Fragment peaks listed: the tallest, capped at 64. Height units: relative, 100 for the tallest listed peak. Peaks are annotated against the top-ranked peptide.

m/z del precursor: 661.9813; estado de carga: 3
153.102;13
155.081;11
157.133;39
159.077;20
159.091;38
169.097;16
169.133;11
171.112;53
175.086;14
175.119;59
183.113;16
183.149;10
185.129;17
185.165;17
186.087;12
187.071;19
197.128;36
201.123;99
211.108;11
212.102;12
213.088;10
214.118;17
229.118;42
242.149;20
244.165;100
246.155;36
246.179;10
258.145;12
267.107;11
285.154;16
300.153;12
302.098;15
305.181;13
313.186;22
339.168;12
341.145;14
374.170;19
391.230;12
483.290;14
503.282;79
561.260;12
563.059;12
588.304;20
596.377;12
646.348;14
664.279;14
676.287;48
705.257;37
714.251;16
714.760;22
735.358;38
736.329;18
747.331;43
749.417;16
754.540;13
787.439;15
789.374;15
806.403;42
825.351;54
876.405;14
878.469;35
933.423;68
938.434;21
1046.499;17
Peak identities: 175.119 -> y1 +R, 246.155 -> y2 +A, 561.260 -> y5 +ADE, 676.287 -> y6 +D, 789.374 -> y7 +L, 876.405 -> y8 +S, 933.423 -> y9 +G, 1046.499 -> y10 +L, 267.107 -> b2 +HE, 825.351 -> b7, 938.434 -> b8 +L, 258.145 -> int LGS, 300.153 -> int LDA, 302.098 -> int DAD, 159.091 -> Imm-W
Candidate: HETWVDGLLGSLDADEAR (99%)
PTMs: none; Elemental formula: C85H130N24O31; Precursor error: -5.7 ppm; Explained intensity: 27%; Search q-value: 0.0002; Source protein: Transcriptional regulator, MarR family (SPOA0405, Q5LKH6); Position in protein: 123-140; Taxon: Ruegeria pomeroyi; Neutral mass: 1982.922 Da

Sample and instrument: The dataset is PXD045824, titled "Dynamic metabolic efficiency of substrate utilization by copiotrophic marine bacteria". Species listed for the study: Alteromonas macleodii and Ruegeria pomeroyi DSS-3. Peptides were generated by digestion with trypsin. Acquired on Orbitrap Fusion.